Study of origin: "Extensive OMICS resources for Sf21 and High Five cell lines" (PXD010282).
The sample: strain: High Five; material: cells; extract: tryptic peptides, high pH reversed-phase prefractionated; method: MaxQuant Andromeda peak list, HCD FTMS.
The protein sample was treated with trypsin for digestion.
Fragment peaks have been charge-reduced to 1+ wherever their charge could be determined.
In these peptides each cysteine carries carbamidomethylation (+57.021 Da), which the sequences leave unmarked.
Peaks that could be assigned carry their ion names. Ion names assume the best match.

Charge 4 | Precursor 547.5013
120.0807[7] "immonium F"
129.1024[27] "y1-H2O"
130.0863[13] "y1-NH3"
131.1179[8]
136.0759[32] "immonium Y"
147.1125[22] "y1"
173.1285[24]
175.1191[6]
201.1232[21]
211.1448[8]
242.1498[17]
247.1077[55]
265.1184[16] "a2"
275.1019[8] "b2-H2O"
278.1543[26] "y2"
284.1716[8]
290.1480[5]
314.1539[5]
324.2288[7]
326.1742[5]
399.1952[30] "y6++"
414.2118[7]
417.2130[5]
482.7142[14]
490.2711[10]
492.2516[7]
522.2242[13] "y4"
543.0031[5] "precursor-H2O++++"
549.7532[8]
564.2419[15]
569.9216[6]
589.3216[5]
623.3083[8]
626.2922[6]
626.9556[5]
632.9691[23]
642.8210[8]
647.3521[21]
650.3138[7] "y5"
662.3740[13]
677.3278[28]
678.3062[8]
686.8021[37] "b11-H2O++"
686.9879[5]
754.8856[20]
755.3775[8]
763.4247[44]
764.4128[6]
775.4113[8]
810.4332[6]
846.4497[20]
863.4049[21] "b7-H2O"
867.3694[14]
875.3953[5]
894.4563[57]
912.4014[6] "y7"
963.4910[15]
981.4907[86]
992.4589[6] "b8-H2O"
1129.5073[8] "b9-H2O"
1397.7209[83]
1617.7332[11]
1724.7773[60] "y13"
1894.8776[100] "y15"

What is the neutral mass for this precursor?
Computed: 2185.976 Da. Method: (m/z − 1.00728) × 4.

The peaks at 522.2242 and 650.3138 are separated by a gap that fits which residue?
A difference of 128.0896 is observed; it matches lysine (K), residue mass 128.0950.

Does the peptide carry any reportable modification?
No, nothing to report.

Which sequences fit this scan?
  EYGLFRDEHQDFKDEMK	high, 99%

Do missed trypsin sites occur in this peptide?
2, on the C-terminal side of R6 and K13.

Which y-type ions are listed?
y1, y2, y4, y5, y6, y7, y13 and y15.

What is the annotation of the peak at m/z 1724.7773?
The peak at m/z 1724.7773 is y13: the last 13 residues (FRDEHQDFKDEMK), charge 1+.

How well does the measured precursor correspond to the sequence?
With a calculated m/z of 547.5007, the error comes to +1.0 ppm.